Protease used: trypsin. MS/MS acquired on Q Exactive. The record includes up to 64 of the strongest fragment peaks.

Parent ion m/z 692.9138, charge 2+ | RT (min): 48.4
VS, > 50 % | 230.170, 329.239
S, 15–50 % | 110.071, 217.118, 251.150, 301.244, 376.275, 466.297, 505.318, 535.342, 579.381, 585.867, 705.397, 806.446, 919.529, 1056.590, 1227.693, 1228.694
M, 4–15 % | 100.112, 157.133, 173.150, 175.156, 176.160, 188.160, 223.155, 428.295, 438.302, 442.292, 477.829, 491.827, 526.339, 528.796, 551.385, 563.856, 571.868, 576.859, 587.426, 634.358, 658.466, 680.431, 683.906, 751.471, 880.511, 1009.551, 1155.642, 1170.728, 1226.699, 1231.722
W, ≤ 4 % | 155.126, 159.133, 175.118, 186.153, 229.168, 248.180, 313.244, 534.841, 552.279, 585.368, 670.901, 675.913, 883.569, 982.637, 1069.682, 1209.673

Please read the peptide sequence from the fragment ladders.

Precursor (2+) at m/z 692.9138: neutral mass 1383.813 Da.

y ions: C-terminus first, starting mass water plus a proton (19.018):
y1 376.275: +357.257 = K(+229.16)
y2 505.318: +129.043 = E
y3 634.358: +129.040 = E
y4 705.397: +71.039 = A
y5 806.446: +101.049 = T
y6 919.529: +113.083 = L/I
y7 1056.590: +137.061 = H
Last y ion to whole peptide (MH+): 328.23 = V with the terminal +229.16

b series (read from the N-terminus; start 1.007, a proton):
b1 329.239: +328.232 = V with the terminal +229.16
b2 466.297: +137.058 = H
b3 579.381: +113.084 = L/I
b4 680.431: +101.050 = T
b5 751.471: +71.040 = A
b6 880.511: +129.040 = E
b7 1009.551: +129.040 = E
From the last b ion to the whole peptide (MH+, less water): 357.26 = K(+229.16)

Match: [+229.1629]-VHLTAEEK[+229.1629], calculated mass 1383.813 Da. Telling L from I takes more than these masses.

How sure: 99%
Assigned peaks: immonium H 110.071, internal HL-CO 223.155, whole tag 230.170, internal HL 251.150, a1 301.244, b1 329.239, y1 376.275, a2 438.302, b2 466.297, y2 505.318, y7++ 528.796, a3 551.385, b3 579.381, y3 634.358, b4 680.431, prec-H2O++ 683.906, y4 705.397, b5 751.471, y5 806.446, b6 880.511, y6 919.529, b7 1009.551, y7 1056.590